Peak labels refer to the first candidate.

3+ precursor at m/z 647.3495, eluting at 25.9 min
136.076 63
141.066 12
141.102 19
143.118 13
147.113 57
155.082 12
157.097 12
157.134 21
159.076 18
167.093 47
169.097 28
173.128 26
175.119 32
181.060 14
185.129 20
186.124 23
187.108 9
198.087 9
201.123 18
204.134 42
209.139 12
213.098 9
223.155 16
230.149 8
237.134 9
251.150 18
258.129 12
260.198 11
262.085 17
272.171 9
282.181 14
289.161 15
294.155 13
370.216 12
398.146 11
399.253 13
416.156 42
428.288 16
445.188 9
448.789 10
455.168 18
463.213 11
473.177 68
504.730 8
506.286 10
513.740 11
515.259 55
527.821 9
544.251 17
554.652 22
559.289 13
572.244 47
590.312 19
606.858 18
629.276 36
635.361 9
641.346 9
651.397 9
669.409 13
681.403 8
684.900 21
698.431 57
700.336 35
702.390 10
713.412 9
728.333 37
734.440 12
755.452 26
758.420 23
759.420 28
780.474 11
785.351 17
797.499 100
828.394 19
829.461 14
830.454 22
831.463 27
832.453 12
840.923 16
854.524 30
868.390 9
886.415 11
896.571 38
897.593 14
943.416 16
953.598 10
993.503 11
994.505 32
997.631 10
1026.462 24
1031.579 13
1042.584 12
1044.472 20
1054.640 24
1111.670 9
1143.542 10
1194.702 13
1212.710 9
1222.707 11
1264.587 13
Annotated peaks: y1 = 147.113, y2 = 260.198, y4 = 428.288, y6 = 698.431, y7 = 797.499, y7(2+) = 399.253, y8 = 896.571, y8(2+) = 448.789, y9 = 997.631, y10 = 1054.640, y10(2+) = 527.821, y12 = 1212.710, y12(2+) = 606.858, y14(2+) = 684.900, y15(2+) = 734.440, y16(2+) = 831.463, y16(3+) = 554.652, b3 = 473.177, b4 = 572.244, b5 = 629.276, b6 = 728.333, b7 = 785.351, b8 = 886.415, b9 = 943.416, b10 = 1044.472, b11 = 1143.542, b16(2+) = 840.923, y6-NH3 = 681.403, y7-NH3 = 780.474, y12-H2O = 1194.702, b3-H2O = 455.168, b8-H2O = 868.390, b9-H2O(2+) = 463.213, b10-H2O = 1026.462, b10-H2O(2+) = 513.740, a3 = 445.188, a4 = 544.251, a6 = 700.336, precursor-H2O(3+) = 641.346, internal GT-H2O = 141.066, internal PA-CO = 141.102, internal VG = 157.097, internal AI-CO = 157.134, internal GT = 159.076, internal PA = 169.097, internal TV-CO = 173.128, internal AI = 185.129, internal TV = 201.123, internal PAI = 282.181, internal H[+57.0215]V = 294.155, imm Y = 136.076
Sequences that fit: {"YDH[+57.0215]VGVGTGTVVNRPAIK": "70%", "YD[+57.0215]HVGVGTGTVVNRPAIK": "15%", "[+57.0215]-YDHVGVGTGTVVNRPAIK": "5%"}
From protein: Geranylgeranyl diphosphate reductase, chloroplastic (PTTT1_LOCUS1495, A0A8J9T4A5)
Organism: Phaeodactylum tricornutum

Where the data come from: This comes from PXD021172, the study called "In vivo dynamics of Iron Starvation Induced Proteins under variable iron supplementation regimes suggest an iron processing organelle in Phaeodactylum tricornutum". Taxonomy: Phaeodactylum tricornutum. The sample: material: cells. Proteins were cut into peptides with trypsin. The instrument used was Q Exactive Plus.